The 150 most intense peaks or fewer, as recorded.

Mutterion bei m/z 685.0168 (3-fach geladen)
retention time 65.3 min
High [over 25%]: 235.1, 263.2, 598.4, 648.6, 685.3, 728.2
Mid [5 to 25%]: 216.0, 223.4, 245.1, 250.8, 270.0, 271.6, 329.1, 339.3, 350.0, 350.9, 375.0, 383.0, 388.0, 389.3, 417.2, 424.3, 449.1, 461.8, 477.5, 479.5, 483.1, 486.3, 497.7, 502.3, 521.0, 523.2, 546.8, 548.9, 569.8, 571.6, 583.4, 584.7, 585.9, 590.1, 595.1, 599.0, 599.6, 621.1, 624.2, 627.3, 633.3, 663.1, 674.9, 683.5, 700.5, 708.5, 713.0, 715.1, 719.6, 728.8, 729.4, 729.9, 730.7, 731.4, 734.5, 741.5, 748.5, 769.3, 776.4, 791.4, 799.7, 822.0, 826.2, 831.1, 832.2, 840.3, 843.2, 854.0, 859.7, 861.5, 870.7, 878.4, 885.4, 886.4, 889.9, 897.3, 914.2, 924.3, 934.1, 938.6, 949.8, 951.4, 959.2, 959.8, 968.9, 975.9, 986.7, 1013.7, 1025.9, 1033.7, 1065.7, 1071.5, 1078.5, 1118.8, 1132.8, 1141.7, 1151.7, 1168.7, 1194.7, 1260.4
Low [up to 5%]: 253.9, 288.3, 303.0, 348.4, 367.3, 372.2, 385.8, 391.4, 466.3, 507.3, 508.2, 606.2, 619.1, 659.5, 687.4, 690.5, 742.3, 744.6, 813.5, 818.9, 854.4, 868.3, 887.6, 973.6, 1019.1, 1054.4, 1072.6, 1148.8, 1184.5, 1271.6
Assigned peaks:
ion	m/z
y6	598.4
y9(2+) +PFD	479.5
y11 +GG	1071.5
y12 +P	1168.7
y12(2+)	584.7
b2 +DF	263.2
b4 +ED	507.3
b6 +KL	748.5
b7 +H	885.4
b13(2+)	728.2
b2-H2O	245.1
a2	235.1
b7 iso1	886.4
y11 iso1	1072.6
Best match: DFEDKLHPGGPFDPLGLAK [0.99]
Chemical formula: C95H141N23O28 | Calculated mass: 2052.0316 Da | Explained intensity: 23% | Measured neutral mass: 2052.029 Da | Cleavage: one end was not made by the enzyme

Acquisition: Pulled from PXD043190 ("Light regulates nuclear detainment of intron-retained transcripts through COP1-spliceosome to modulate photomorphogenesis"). Species: Arabidopsis thaliana. Sample conditions: genotype: DCS5 overexpression (YFP tag); treatment: immunoprecipitation bait DCS5 (YFP tag). For digestion, trypsin was used. For these measurements the instrument was Orbitrap Fusion and fragmentation was done by HCD. MS2 resolution: low (0.5 m/z tolerance).